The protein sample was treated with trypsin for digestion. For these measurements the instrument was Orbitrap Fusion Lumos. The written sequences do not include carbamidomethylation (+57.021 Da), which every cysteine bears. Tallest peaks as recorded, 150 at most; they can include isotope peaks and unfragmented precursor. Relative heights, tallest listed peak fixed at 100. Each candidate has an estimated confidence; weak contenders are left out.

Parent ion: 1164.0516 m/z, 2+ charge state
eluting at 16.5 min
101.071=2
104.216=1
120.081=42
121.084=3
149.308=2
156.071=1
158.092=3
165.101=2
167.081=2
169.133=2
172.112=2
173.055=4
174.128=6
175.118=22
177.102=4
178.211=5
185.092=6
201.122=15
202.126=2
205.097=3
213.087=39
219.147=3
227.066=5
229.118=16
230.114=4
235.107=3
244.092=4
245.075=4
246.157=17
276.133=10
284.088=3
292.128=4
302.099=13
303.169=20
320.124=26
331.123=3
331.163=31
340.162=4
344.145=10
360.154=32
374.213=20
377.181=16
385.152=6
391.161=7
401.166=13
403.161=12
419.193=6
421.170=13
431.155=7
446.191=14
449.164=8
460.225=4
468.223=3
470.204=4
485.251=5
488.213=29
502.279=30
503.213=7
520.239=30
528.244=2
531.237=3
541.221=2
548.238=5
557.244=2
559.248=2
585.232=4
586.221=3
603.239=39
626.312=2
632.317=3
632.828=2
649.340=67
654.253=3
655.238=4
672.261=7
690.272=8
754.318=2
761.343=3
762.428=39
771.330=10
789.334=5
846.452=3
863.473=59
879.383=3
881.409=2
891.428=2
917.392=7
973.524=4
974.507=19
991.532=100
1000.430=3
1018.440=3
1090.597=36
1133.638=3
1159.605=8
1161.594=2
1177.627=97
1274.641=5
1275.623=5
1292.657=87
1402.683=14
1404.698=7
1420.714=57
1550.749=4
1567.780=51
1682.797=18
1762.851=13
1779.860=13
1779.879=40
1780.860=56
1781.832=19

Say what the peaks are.
y1 at 175.118, y2 at 246.157, y3 at 374.213, y5 at 649.340, y6 at 762.428, y7 at 863.473, y8 at 991.532, y9 at 1090.597, y10 at 1177.627, y11 at 1292.657, y12 at 1420.714, y13 at 1567.780, y14 at 1682.797, y15 at 1779.860, b2 at 229.118, b3 at 344.145, b4 at 401.166, b5 at 548.238, y1-NH3 at 158.092, y4-NH3 at 485.251, y5-NH3 at 632.317, y7-NH3 at 846.452, y8-H2O at 973.524, y8-NH3 at 974.507, y11-H2O at 1274.641, y11-NH3 at 1275.623, y13-NH3 at 1550.749, y15-NH3 at 1762.851, a2 at 201.122, a5 at 520.239, int(DG) at 173.055, int(GF-CO) at 177.102, int(PD-CO) at 185.092, int(GF) at 205.097, int(PD) at 213.087, int(ED-H2O) at 227.066, int(QT) at 230.114, int(QD) at 244.092, int(ED) at 245.075, int(FQ) at 276.133, int(EDG-H2O) at 284.088, int(EDG) at 302.099, int(DGF) at 320.124, int(QDS) at 331.123, int(FPD) at 360.154, int(DFQ) at 391.161, int(EDGF) at 449.164, int(PDFQ) at 488.213, int(PDFQD) at 603.239, int(PDFQDS) at 690.272, imm(Q) at 101.071, imm(F) at 120.081, imm(F) M+1 at 121.084, a2 M+1 at 202.126

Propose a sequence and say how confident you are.
VEDGFPDFQDSVQTLFQQAR [99%]

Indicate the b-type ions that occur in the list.
b2, b3, b4 and b5.

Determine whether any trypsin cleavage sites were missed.
The peptide contains none.